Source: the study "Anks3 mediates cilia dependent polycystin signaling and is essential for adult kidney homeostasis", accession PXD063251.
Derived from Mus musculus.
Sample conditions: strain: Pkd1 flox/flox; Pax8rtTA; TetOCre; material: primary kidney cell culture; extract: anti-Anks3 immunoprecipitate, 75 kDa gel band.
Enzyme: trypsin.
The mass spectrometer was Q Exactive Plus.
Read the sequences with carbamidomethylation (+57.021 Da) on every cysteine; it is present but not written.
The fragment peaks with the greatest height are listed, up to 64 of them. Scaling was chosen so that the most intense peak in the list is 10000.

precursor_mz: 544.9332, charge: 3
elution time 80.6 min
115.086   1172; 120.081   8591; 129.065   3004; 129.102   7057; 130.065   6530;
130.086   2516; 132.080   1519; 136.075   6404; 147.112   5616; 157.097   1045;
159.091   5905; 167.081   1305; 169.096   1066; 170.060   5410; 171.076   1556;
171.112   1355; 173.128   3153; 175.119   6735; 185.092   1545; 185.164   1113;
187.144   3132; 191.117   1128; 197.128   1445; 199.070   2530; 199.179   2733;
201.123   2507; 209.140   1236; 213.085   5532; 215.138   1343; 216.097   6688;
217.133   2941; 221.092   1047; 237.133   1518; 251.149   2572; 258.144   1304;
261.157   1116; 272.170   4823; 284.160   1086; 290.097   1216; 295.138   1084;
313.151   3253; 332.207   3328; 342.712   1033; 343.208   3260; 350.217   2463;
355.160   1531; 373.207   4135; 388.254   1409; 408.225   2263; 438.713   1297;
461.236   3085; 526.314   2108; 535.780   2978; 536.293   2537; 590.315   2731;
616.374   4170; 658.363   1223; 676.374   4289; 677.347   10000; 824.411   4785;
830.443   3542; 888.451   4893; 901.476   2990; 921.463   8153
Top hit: TNPSPTNPFSSDLQK, 0.99
Mods: none | Elemental formula: C70H109N19O26 | Calculated mass: 1631.7791 Da | Share of listed intensity explained: 35% | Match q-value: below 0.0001 | From protein: Protein numb homolog (Numb, Q9QZS3) | Position in protein: 633-647 | Taxon: Mus musculus | Observed mass: 1631.778 Da | Residues the ladder does not order: T1-N2, S4-N7, S11-D12, L13-Q14
Explained peaks:
677.347	y6
120.081	imm F
921.463	y8
129.102	y1-H2O
216.097	b2
147.112	y1
824.411	y7
313.151	b3
461.236	y8^2+
590.315	y5
199.070	b2-NH3
130.086	y1-NH3
388.254	y3
258.144	y2-NH3
290.097	internal SSD
295.138	b3-H2O